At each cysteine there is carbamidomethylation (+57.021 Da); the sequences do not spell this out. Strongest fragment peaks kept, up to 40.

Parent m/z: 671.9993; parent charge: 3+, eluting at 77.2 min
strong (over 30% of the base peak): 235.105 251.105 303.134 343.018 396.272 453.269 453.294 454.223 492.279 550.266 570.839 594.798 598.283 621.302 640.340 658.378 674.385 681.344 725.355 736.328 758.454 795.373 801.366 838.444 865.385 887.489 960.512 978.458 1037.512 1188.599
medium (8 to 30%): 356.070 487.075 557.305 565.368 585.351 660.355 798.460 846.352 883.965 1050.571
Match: DYIYAVTPLLEDALM(+15.99)DR (very likely, 90%)
Intensity explained: 38%; Precursor neutral mass: 2012.976 Da; Stretches of unproven order: D1-V6, P8-L9, L14-R17
Fragment annotation:
251.105 → a(2)
453.269 → internal PLLE
550.266 → y(4)
557.305 → y(5)-64
594.798 → y(10)^2
621.302 → y(5)
725.355 → b(6)
736.328 → y(6)
865.385 → y(7)
978.458 → y(8)
1188.599 → y(10)

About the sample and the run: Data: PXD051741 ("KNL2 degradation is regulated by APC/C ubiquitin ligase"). Sample source (organism): Arabidopsis thaliana. Experimental condition: extract: IgG bead affinity purification, in-gel tryptic digest. Cleaved with trypsin. Run on maXis.